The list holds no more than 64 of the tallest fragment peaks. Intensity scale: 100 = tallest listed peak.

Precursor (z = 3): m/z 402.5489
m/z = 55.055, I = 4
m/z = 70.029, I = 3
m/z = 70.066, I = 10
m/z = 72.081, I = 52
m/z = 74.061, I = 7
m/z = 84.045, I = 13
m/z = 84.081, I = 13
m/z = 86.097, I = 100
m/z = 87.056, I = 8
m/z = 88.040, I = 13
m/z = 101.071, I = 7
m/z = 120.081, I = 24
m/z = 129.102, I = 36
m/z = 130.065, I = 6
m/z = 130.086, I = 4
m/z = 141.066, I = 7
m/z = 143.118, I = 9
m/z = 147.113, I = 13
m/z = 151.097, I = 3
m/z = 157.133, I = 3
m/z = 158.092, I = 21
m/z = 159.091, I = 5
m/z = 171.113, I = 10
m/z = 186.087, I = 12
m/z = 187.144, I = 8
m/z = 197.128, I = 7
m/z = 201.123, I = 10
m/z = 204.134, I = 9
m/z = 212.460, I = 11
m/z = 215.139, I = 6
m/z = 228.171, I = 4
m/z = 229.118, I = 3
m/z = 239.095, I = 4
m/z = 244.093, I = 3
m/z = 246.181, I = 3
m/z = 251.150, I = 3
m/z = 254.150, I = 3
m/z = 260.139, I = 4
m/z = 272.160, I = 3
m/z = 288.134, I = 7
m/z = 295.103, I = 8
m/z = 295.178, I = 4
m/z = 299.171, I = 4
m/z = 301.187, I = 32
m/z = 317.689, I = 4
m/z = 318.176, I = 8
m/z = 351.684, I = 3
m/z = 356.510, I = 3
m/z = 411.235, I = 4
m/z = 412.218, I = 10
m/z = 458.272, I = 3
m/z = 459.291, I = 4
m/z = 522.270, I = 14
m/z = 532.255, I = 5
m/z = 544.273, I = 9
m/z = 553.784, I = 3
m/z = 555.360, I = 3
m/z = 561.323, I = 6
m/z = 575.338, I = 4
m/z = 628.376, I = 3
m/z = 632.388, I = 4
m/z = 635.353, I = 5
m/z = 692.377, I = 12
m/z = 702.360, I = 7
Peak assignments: 147.11 y(1), 74.06 y(1)++, 204.13 y(2), 301.19 y(3), 151.10 y(3)++, 544.27 y(5), 553.78 y(9)++, 228.17 b(2), 129.10 y(1)-H2O, 130.09 y(1)-NH3, 411.24 y(4)-H2O, 412.22 y(4)-NH3, 70.07 immonium P, 72.08 immonium V, 84.05 immonium Q-NH3, 84.08 immonium K-NH3, 88.04 immonium D, 101.07 immonium Q, 120.08 immonium F, 159.09 immonium W
Top hit: VKTWFDQPGK
Probability: 0.99
Molecular formula: C57H84N14O15; Error: +0.7 ppm; Matched intensity: 43%; Bond coverage: 6 of 9; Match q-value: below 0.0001; Observed mass: 1204.625 Da

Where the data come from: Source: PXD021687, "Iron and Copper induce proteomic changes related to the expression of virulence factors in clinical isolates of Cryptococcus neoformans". Sample from Cryptococcus neoformans VNI. Cells were broken by bead beating in lysis buffer and the cytoplasmic extract was cleaned on a concentrator gel. Proteins were reduced, alkylated and digested in-gel with trypsin. Label-free nanoLC-MS/MS was run on an EASY-nLC1000 with a Q Exactive HF. Experimental condition: strain: clinical isolate 2807 (VNI); material: cytoplasmic protein extract of yeast cells; medium: minimal medium. Protease for the digest: trypsin. Source instrument: Q Exactive HF.